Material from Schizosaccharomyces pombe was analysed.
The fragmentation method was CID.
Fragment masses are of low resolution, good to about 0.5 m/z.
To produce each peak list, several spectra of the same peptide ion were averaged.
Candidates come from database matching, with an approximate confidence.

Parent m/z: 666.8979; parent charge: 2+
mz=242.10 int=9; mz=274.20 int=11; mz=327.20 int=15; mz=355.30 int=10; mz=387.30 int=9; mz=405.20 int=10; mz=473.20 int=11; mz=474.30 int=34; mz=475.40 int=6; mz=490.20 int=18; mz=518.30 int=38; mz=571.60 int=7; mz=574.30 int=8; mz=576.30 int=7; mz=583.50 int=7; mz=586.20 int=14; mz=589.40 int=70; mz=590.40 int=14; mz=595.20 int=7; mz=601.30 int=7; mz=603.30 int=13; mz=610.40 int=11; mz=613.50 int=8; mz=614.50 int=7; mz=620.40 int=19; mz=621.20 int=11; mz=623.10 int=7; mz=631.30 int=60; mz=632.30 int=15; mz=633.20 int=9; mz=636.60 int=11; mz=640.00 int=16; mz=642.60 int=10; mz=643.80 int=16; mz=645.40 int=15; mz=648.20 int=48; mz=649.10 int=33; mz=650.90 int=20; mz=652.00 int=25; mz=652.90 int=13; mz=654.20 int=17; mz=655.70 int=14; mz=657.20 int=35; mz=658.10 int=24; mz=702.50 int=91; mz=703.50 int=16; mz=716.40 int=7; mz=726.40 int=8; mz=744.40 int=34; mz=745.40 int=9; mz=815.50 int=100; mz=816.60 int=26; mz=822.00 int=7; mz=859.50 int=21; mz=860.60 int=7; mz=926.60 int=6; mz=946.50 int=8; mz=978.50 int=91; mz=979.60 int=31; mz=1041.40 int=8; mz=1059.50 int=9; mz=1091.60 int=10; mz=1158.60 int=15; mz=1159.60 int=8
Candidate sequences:
1. LGALYILDSIVR: 99%
Mods: none
Molecular formula: C62H105N15O17
Monoisotopic mass: 1331.7813 Da
Intensity explained: 65%
Backbone bonds with an ion: 10 of 11
Organism: Schizosaccharomyces pombe
Explained peaks:
mz=242.10 int=9 b3; mz=274.20 int=11 y2; mz=327.20 int=15 a4; mz=355.30 int=10 b4; mz=387.30 int=9 y3; mz=405.20 int=10 ?; mz=473.20 int=11 ?; mz=474.30 int=34 y4; mz=475.40 int=6 y4 iso1; mz=490.20 int=18 a5 or y8^2; mz=518.30 int=38 b5; mz=571.60 int=7 ?; mz=574.30 int=8 ?; mz=576.30 int=7 ?; mz=583.50 int=7 ?; mz=586.20 int=14 ?; mz=589.40 int=70 y5; mz=590.40 int=14 y5 iso1; mz=595.20 int=7 ?; mz=601.30 int=7 y11-18^2; mz=603.30 int=13 ?; mz=610.40 int=11 y11^2; mz=613.50 int=8 b6-18; mz=614.50 int=7 ?; mz=620.40 int=19 ?; mz=621.20 int=11 ?; mz=623.10 int=7 ?; mz=631.30 int=60 b6; mz=632.30 int=15 b6 iso1; mz=633.20 int=9 ?; mz=636.60 int=11 ?; mz=640.00 int=16 ?; mz=642.60 int=10 ?; mz=643.80 int=16 ?; mz=645.40 int=15 ?; mz=648.20 int=48 ?; mz=649.10 int=33 ?; mz=650.90 int=20 ?; mz=652.00 int=25 ?; mz=652.90 int=13 ?; mz=654.20 int=17 ?; mz=655.70 int=14 ?; mz=657.20 int=35 ?; mz=658.10 int=24 ?; mz=702.50 int=91 y6; mz=703.50 int=16 y6 iso1; mz=716.40 int=7 a7; mz=726.40 int=8 b7-18; mz=744.40 int=34 b7; mz=745.40 int=9 b7 iso1; mz=815.50 int=100 y7; mz=816.60 int=26 y7 iso1; mz=822.00 int=7 ?; mz=859.50 int=21 b8; mz=860.60 int=7 b8 iso1; mz=926.60 int=6 ?; mz=946.50 int=8 b9; mz=978.50 int=91 y8; mz=979.60 int=31 y8 iso1; mz=1041.40 int=8 b10-18; mz=1059.50 int=9 b10; mz=1091.60 int=10 y9; mz=1158.60 int=15 b11; mz=1159.60 int=8 b11 iso1